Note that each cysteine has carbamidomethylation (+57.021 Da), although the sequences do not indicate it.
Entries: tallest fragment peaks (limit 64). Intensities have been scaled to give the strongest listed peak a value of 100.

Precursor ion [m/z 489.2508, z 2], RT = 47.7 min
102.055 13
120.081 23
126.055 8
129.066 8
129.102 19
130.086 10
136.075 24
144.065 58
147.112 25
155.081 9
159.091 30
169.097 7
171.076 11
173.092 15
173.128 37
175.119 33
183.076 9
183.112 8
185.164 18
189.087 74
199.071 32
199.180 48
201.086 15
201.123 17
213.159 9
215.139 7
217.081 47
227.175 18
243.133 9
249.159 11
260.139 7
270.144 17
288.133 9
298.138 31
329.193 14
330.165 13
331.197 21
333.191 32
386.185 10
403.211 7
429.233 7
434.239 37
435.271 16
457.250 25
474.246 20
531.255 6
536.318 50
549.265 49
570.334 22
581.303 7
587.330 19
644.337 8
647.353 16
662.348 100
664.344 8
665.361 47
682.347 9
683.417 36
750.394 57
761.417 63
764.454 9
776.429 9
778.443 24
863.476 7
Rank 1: DTVLDTWK (very strong)
Cleavages seen: 6 of 7
From protein: Sulfide:quinone oxidoreductase, mitochondrial (LOC116300013, A0A6P8IDV2)
Position in protein: 187-194
Peak labels:
- 129.102: y1-H2O+
- 130.086: y1-NH3+
- 147.112: y1+
- 159.091: Imm-W
- 189.087: a2+
- 199.071: b2-H2O+
- 217.081: b2+
- 298.138: b3-H2O+
- 330.165: LDT internal
- 333.191: y2+
- 429.233: b4+
- 434.239: y3+
- 531.255: y4-H2O+
- 549.265: y4+
- 644.337: y5-H2O+
- 662.348: y5+
- 761.417: y6+
Probably mixed in: EALETFIR [z=2] - y1+ 175.119, b2+ 201.086, y3+ 435.271, y4+ 536.318, y5+ 665.361, y6+ 778.443

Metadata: Taxonomy: Actinia fragacea. The sample: material: nematocysts; extract: SDT buffer protein extract, trypsin digest. Enzyme: trypsin. The peptides were measured on Q Exactive HF.